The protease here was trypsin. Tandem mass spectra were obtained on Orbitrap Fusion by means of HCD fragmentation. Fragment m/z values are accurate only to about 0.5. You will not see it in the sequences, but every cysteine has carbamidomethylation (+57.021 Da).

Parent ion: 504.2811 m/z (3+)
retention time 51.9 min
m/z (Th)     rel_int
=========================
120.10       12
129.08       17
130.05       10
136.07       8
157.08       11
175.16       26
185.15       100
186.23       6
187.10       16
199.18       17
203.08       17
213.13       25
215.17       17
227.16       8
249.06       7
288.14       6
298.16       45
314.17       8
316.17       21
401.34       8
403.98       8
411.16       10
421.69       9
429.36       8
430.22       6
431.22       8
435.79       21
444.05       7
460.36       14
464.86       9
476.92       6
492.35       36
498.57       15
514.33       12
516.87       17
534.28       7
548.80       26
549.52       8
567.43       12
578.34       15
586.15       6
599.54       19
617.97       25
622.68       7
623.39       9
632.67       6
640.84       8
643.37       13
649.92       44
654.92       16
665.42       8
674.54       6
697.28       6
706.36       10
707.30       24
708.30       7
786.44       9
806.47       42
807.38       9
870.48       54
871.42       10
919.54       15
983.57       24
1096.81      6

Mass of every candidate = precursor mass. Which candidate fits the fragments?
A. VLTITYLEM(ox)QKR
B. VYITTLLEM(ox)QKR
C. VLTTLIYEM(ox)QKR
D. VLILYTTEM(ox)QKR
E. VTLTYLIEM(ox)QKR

Answer: C, VLTTLIYEM(ox)QKR.

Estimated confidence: 99%
Peak labels:
* 185.15 = a2
* 870.48 = y6
* 649.92 = y10(2+)
* 492.35 = y7(2+)
* 175.16 = y1
* 548.80 = y8(2+)
* 213.13 = b2
* 707.30 = y5
* 983.57 = y7
* 435.79 = y6(2+)
* 599.54 = y9(2+)
* 578.34 = y4
* 498.57 = parent-H2O(3+)
* 706.36 = y11(2+)
* 871.42 = y6 13C
* 136.07 = imm Y
* 640.84 = y10-H2O(2+)
* 431.22 = y3
* 314.17 = b3
* 708.30 = y5 13C
* 1096.81 = y8